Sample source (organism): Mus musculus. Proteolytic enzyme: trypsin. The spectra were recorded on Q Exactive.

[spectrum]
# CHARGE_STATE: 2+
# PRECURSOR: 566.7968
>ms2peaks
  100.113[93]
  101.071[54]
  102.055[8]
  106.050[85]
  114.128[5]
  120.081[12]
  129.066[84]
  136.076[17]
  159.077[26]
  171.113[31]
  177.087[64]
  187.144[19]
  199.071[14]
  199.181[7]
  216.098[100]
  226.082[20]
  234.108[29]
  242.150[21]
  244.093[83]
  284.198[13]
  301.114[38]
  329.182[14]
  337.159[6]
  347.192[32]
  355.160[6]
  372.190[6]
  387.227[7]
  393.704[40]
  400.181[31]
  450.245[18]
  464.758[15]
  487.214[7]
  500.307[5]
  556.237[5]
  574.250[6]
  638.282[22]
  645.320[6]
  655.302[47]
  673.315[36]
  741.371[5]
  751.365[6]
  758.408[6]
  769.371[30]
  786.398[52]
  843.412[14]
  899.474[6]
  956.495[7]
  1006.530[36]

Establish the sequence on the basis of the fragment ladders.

Neutral precursor mass: 1131.579 Da, from m/z 566.7968 at charge 2+.

From the C-terminus, the y series, with water plus one proton (19.018) as its origin:
y1 106.050: +87.032 = S
y2 177.087: +71.037 = A
y3 234.108: +57.021 = G
y4 347.192: +113.084 = L/I
Difference between MH+ and the last y ion: 785.39 = an unread stretch

From a start of one proton (1.007), the b ions read from the N-terminal end:
b2 244.093: +243.086 = possibly D + Q, or E + N, or G + W (order not shown)
b3 301.114: +57.021 = G
b4 400.181: +99.067 = V
b5 487.214: +87.033 = S
b6 574.250: +87.036 = S
b7 673.315: +99.065 = V
b8 786.398: +113.083 = L/I
b9 899.474: +113.076 = L/I
b10 956.495: +57.021 = G
Gap from the last b ion to MH+ - H2O: 158.08 = possibly A + S, or G + T (order not shown)

Result: [243.086]GVSSVLLGAS, incomplete where a mass is shown. L = Leu or Ile.

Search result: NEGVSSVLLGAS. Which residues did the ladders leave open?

Gap 243.086 -> NE (243.086)
Its calculated mass is 1131.577 Da, and the precursor gives 1131.579.

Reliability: high
Interpreted peaks: 216.098 = a_2+, 106.050 = y_1+, 129.066 = internal-GA, 244.093 = b_2+, 177.087 = y_2+, 101.071 = internal-GA-CO, 786.398 = b_8+, 655.302 = b_7-H2O+, 301.114 = b_3+, 673.315 = b_7+, 347.192 = y_4+, 171.113 = internal-LG, 400.181 = b_4+, 769.371 = b_8-NH3+, 234.108 = y_3+, 159.077 = y_2-H2O+, 242.150 = internal-LGA, 226.082 = b_2-H2O+, 329.182 = y_4-H2O+, 284.198 = internal-LLG, 102.055 = imm(E), 487.214 = b_5+, 956.495 = b_10+, 372.190 = a_4+, 574.250 = b_6+, 645.320 = a_7+, 758.408 = a_8+, 899.474 = b_9+, 556.237 = b_6-H2O+